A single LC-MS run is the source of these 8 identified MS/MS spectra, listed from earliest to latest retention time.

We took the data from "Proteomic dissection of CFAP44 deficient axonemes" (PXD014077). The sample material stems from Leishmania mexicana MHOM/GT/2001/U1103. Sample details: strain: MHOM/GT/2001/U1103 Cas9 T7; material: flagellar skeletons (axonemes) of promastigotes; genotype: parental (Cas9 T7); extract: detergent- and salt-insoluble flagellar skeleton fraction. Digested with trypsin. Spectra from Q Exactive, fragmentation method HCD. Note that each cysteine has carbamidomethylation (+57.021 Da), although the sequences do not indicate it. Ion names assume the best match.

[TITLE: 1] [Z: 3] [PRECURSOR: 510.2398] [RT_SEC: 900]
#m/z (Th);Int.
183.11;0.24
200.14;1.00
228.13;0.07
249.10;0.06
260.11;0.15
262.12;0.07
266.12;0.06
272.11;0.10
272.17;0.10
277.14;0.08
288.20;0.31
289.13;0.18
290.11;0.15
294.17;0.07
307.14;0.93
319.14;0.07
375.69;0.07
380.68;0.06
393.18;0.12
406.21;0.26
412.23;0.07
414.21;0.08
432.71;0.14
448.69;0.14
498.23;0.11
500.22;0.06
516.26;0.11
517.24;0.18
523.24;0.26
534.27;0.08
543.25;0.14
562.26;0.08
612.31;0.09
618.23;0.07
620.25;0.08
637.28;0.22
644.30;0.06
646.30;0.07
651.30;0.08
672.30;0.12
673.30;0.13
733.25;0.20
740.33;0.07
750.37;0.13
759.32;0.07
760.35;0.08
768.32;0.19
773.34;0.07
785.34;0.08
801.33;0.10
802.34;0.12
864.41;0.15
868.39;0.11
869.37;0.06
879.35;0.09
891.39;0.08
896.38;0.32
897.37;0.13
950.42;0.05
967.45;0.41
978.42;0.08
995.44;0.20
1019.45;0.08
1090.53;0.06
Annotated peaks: y2 +CK at 307.14, y3 +V at 406.21, y4 +Q at 534.27, y10^2+ at 651.30, b2 +NI at 228.13, b6 at 750.37, b6^2+ at 375.69, b7 +N at 864.41, b7^2+ at 432.71, b8 +M at 995.44, b8^2+ at 498.23, b9^2+ +Q at 562.26, y2-18 at 289.13, y2-17 at 290.11, y4-18 at 516.26, y4-17 at 517.24, b8-17 at 978.42, a2 at 200.14, a8 at 967.45, internal RNDN at 500.22, internal HRND at 523.24
Rank 1: NIHRNDNMQVCK
How sure: confident, 99%
Monoisotopic mass: 1527.7035 Da
Explained intensity: 50%
From protein: Dynein heavy chain (LMXM_28_0610, E9AZM2)
Further peaks fit a co-eluting peptide: RQEEEELAEHQK, 3+, precursor 509.24. Ions: y3 at 412.23, b3 at 414.21, b4 at 543.25, y5 at 612.31, b5 at 672.30, b6 at 801.33

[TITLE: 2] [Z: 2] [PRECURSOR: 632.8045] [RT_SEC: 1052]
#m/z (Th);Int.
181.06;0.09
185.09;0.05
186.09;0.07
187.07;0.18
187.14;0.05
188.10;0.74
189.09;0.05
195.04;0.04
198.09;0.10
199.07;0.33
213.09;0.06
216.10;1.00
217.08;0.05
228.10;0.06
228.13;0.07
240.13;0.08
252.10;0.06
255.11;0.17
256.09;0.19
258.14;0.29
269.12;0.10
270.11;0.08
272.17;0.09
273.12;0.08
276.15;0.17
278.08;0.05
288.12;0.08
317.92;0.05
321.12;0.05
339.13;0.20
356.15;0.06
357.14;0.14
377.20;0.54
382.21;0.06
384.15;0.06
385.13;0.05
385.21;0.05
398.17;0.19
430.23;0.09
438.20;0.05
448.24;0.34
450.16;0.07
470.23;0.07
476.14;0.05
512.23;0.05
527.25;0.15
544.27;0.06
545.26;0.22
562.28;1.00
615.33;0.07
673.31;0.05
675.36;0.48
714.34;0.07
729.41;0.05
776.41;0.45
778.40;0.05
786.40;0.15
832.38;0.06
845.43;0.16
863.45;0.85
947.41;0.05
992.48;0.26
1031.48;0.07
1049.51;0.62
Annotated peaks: y2 +EK at 276.15, y3 +T at 377.20, y4 +A at 448.24, y5 +N at 562.28, y6 +I at 675.36, y7 +T at 776.41, y8 +S at 863.45, y9 +E at 992.48, y10 +G at 1049.51, b2 +NT at 216.10, b3 +G at 273.12, y2-18 at 258.14, y4-18 at 430.23, y5-18 at 544.27, y5-17 at 545.26, y8-18 at 845.43, b2-18 at 198.09, b2-17 at 199.07, b3-18 at 255.11, b3-17 at 256.09, b4-18 at 384.15, b4-17 at 385.13, a2 at 188.10, internal NA at 186.09, internal GE at 187.07, internal ST at 189.09, internal ES at 217.08, internal IN at 228.13, internal TGE-18 at 270.11, internal TGE at 288.12
Rank 1: NTGESTINATEK
How sure: confident, 99%
Monoisotopic mass: 1263.5943 Da
Explained intensity: 77%
From protein: Uncharacterized protein (LMXM_29_2330, E9B106)

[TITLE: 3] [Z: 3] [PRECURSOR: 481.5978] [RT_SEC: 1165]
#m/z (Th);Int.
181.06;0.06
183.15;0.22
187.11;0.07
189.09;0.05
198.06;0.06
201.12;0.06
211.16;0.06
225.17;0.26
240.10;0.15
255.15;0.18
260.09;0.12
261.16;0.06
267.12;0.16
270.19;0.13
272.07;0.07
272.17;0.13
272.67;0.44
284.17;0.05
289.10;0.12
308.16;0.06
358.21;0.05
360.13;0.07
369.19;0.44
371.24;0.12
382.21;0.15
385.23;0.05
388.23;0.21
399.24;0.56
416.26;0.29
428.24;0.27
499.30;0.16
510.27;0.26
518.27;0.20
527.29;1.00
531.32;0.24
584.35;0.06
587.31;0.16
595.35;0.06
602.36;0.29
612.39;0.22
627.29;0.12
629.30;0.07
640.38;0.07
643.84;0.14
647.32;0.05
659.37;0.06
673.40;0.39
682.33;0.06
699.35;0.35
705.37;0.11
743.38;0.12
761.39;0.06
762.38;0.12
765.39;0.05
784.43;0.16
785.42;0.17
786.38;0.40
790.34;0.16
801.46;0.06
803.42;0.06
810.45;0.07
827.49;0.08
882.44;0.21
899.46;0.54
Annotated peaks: y4^2+ at 272.67, y5 +D at 659.37, y7 +SG at 803.42, y10^2+ +EQL at 587.31, y11^2+ +I at 643.84, b2 +RI at 270.19, b3 +E at 399.24, b4 +Q at 527.29, b5 +L at 640.38, b7 +SG at 784.43, b8 +D at 899.46, y3-17 at 428.24, y6-17 at 699.35, y7-17 at 786.38, b3-17 at 382.21, b4-17 at 510.27, b4-18^2+ at 255.15, b8-17 at 882.44, a3 at 371.24, a4 at 499.30, a5 at 612.39, internal LS at 201.12, internal SGD at 260.09
Rank 1: RIEQLSGDVNRR
How sure: confident, 99%
Monoisotopic mass: 1441.7750 Da
Explained intensity: 53%
From protein: Uncharacterized protein (LMXM_24_1970, E9AX43)

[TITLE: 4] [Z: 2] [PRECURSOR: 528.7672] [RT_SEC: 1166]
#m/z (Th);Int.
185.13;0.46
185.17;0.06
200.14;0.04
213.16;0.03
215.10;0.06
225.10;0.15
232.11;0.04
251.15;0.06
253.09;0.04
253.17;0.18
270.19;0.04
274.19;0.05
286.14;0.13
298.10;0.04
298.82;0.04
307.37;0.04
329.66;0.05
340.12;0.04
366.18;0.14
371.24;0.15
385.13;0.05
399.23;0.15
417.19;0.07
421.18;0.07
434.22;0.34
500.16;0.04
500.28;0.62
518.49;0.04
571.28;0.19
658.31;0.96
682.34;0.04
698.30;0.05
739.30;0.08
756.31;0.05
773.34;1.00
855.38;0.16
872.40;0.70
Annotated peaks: y2 +VR at 274.19, y3 +C at 434.22, y4 +H at 571.28, y4^2+ at 286.14, y5 +S at 658.31, y5^2+ at 329.66, y6 +D at 773.34, y7 +V at 872.40, b2 +AL at 185.13, y3-17 at 417.19, y6-17 at 756.31, y7-17 at 855.38, internal LV-28 at 185.17, internal LV at 213.16, internal VD at 215.10, internal SH at 225.10, internal DSH at 340.12, internal SHC at 385.13, internal DSHC at 500.16
Rank 1: ALVDSHCVR
How sure: confident, 99%
Monoisotopic mass: 1055.5182 Da
Explained intensity: 71%
From protein: Orotidine 5'-phosphate decarboxylase (LMXM_16_0550, E9AQL3)

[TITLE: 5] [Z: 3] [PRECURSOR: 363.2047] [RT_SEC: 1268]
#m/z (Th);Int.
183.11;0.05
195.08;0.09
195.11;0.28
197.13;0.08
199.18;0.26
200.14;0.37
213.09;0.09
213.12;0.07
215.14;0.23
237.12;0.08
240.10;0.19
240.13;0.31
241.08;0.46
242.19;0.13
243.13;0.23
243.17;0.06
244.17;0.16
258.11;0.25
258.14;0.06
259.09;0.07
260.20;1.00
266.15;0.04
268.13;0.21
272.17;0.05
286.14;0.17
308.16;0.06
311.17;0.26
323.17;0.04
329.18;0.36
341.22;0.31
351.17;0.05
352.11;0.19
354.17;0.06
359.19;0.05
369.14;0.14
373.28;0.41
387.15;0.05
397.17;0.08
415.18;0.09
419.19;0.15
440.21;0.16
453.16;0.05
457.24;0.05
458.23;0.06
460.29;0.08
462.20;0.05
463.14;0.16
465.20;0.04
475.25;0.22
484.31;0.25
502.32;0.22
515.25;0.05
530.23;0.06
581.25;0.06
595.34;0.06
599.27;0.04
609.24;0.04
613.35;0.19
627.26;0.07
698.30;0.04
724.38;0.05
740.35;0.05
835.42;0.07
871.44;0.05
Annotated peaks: y2 +LK at 260.20, y3 +L at 373.28, y4 +E at 502.32, b2 +AK at 200.14, b3 +E at 329.18, b4 +E at 458.23, y2-18 at 242.19, y2-17 at 243.17, y4-18 at 484.31, y5-17 at 613.35, y7-17 at 871.44, b2-17 at 183.11, b3-18 at 311.17, b4-18 at 440.21, b6-17 at 698.30, internal EEQ-18 at 369.14, internal EEQ at 387.15, internal KEEQ at 515.25
Rank 1: AKEEQELLK
How sure: confident, 99%
Monoisotopic mass: 1086.5921 Da
Explained intensity: 41%
From protein: Uncharacterized protein (LMXM_23_0080, E9AW08)

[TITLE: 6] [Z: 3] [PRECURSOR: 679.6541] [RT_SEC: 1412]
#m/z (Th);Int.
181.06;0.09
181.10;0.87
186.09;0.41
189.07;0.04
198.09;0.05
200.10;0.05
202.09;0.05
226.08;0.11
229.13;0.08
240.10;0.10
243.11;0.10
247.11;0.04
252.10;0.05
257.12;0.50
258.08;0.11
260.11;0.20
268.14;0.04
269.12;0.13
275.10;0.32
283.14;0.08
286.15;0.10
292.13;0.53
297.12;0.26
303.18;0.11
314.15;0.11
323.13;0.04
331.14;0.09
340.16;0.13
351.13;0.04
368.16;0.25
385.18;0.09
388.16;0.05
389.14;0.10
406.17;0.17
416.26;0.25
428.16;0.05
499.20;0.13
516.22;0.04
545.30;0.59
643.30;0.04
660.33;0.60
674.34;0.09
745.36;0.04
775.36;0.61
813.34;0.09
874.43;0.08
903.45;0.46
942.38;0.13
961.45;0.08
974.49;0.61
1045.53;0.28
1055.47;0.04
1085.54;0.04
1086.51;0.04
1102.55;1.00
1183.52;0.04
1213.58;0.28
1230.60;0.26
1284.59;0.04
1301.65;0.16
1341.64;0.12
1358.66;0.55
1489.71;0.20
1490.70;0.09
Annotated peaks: y2 +QR at 303.18, y3 +I at 416.26, y4 +E at 545.30, y5 +D at 660.33, y6 +D at 775.36, y7 +K at 903.45, y8 +A at 974.49, y9 +A at 1045.53, y10 +G at 1102.55, y11 +Q at 1230.60, y12 +A at 1301.65, y13 +G at 1358.66, y14 +M at 1489.71, y14^2+ at 745.36, b2 +YQ at 292.13, b3 +N at 406.17, y2-17 at 286.15, y5-17 at 643.30, y11-17 at 1213.58, y13-17 at 1341.64, b2-17 at 275.10, b3-18 at 388.16, b3-17 at 389.14, internal NA at 186.09, internal MG at 189.07, internal AQ at 200.10, internal QN at 243.11, internal NAA at 257.12, internal AMG at 260.11, internal QNA at 314.15, internal AAMG at 331.14, internal QNAA at 385.18
Rank 1: YQNAAMGAQGAAKDDEIQR
How sure: confident, 99%
Monoisotopic mass: 2035.9382 Da
Explained intensity: 72%
From protein: C2 domain-containing protein (LMXM_33_2540, E9B545)

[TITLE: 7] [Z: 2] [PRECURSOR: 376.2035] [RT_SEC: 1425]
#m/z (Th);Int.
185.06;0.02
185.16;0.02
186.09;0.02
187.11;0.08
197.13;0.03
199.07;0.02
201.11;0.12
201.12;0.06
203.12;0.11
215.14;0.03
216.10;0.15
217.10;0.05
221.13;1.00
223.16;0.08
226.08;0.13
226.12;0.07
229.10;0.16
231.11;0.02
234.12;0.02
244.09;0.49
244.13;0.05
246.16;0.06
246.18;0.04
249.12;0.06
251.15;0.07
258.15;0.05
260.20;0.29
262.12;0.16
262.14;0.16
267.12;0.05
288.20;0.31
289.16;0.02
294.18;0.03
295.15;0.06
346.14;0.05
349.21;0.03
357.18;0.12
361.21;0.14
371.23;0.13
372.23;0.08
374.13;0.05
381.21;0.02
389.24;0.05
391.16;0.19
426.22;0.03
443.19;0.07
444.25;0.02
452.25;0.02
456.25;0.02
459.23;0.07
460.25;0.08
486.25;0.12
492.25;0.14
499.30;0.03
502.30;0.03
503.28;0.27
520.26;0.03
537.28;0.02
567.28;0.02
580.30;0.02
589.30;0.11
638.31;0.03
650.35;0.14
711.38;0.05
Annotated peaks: y2 +FK at 294.18, y3 +S at 381.21, y4 +A at 452.25, y5 +D at 567.28, y6 +A at 638.31
Rank 1: LADASFK
How sure: fairly confident, 90%
Monoisotopic mass: 750.3912 Da
Explained intensity: 2%

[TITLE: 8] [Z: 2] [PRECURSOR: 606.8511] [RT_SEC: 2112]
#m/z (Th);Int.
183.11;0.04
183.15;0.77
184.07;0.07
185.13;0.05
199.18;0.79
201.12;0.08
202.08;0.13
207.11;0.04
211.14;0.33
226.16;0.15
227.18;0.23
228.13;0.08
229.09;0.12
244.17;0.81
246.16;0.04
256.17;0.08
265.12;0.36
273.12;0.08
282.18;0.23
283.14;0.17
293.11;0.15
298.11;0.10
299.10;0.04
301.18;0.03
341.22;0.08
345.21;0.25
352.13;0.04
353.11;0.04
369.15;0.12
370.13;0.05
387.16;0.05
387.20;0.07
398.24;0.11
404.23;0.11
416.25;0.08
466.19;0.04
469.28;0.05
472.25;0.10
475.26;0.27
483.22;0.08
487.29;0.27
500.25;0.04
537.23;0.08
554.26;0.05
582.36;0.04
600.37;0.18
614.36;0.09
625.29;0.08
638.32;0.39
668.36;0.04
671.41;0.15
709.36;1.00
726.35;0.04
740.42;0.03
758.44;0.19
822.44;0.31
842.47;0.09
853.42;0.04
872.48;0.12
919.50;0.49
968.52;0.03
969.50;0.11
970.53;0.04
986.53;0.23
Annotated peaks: y2 +PK at 244.17, y3 +T at 345.21, y4 +A at 416.25, y5 +A at 487.29, y6 +L at 600.37, y7 +A at 671.41, y8 +S at 758.44, y9 +N at 872.48, y10 +N at 986.53, b2 +LL at 227.18, b3 +N at 341.22, y2-18 at 226.16, y4-18 at 398.24, y5-18 at 469.28, y6-18 at 582.36, y8-18 at 740.42, y10-18 at 968.52, y10-17 at 969.50, a2 at 199.18, internal ALA at 256.17, internal NSA at 273.12, internal NNSA at 387.16
Rank 1: LLNNSALAATPK
How sure: confident, 99%
Monoisotopic mass: 1211.6874 Da
Explained intensity: 39%
From protein: 1-alkyl-2-acetylglycerophosphocholine esterase (LMXM_34_3020, E9B6I1)